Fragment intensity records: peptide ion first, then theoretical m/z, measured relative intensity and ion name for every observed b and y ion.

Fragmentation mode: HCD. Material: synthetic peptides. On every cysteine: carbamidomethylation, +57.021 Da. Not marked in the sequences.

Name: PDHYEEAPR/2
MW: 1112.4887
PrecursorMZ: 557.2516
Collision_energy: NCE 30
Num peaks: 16
175.12 5 y(1)
213.09 5 b(2)
272.17 8 y(2)
343.21 16 y(3)
350.15 23 b(3)
451.21 100 y(7)^2
472.25 16 y(4)
508.73 34 y(8)^2
513.21 5 b(4)
601.29 39 y(5)
642.25 4 b(5)
764.36 67 y(6)
771.29 4 b(6)
842.33 4 b(7)
901.42 19 y(7)
1016.44 12 y(8)

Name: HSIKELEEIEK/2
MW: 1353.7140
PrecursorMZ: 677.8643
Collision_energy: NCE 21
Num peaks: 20
147.11 33 y(1)
225.10 86 b(2)
276.16 27 y(2)
338.18 23 b(3)
389.24 22 y(3)
466.28 18 b(4)
518.28 34 y(4)
540.29 16 b(9)^2
595.32 15 b(5)
604.81 65 b(10)^2
609.33 100 y(10)^2
708.40 16 b(6)
837.45 23 b(7)
889.45 30 y(7)
966.49 19 b(8)
1017.55 38 y(8)
1079.57 34 b(9)
1130.63 86 y(9)
1208.62 50 b(10)
1217.66 31 y(10)

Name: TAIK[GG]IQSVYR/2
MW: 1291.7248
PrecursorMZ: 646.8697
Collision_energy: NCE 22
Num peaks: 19
173.09 12 b(2)
175.12 8 y(1)
286.18 10 b(3)
338.18 15 y(2)
437.25 8 y(3)
504.29 31 y(7)^2
524.28 27 y(4)
528.31 26 b(4)
560.83 100 y(8)^2
596.35 9 y(9)^2
641.40 25 b(5)
652.34 47 y(5)
765.43 56 y(6)
769.46 17 b(6)
856.49 5 b(7)
955.56 11 b(8)
1007.56 40 y(7)
1118.62 8 b(9)
1120.65 9 y(8)